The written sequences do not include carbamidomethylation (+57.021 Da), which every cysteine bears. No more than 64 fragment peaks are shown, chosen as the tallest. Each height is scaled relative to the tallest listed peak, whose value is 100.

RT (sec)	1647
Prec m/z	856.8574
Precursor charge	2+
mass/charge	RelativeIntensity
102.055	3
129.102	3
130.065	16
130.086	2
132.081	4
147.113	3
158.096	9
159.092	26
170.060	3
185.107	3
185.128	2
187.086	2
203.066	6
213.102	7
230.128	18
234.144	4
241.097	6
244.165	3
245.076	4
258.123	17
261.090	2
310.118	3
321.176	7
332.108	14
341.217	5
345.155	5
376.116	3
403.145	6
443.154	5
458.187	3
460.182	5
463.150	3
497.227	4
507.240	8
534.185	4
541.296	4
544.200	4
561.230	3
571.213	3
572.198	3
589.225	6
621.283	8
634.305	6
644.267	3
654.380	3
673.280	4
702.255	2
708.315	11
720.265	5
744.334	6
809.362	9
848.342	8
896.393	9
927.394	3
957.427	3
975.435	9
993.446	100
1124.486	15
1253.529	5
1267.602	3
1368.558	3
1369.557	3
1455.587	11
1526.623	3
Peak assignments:
993.446  y10
159.092  imm. W
230.128  a2
258.123  b2
1124.486  y11
332.108  int SDE
708.315  y7
1455.587  y14
975.435  y10-H2O
896.393  y9
809.362  y8
507.240  y5
621.283  y6
848.342  p-NH3(2+)
321.176  y3
589.225  b5
403.145  int ASDE
203.066  int SD
345.155  b3
460.182  b4
720.265  b6
1253.529  y12
497.227  y10(2+)
245.076  int DE
234.144  y2
571.213  b5-H2O
147.113  y1
1369.557  y13 M+1
376.116  int DEM
129.102  y1-H2O
1368.558  y13
1526.623  y15
463.150  int SDEM
561.230  a5
102.055  imm. E
130.086  y1-NH3
261.090  int EM
702.255  b6-H2O
Interpretation: WASDEMPSTSNGESSK
Probability correct: 99%
Modifications: none; Elemental formula: C69H105N19O30S; Precursor mass error: +0.4 ppm; Matched intensity: 75%; Bonds covered: 14 of 15; Species: Homo sapiens; Residues the ladder does not order: G12-E13

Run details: Origin (species): Homo sapiens. Sample conditions: strain: HEK293; material: cells; extract: total proteome; method: SILAC labelling; fraction: 07. Enzymatic digestion was performed using trypsin. Frag. method: HCD.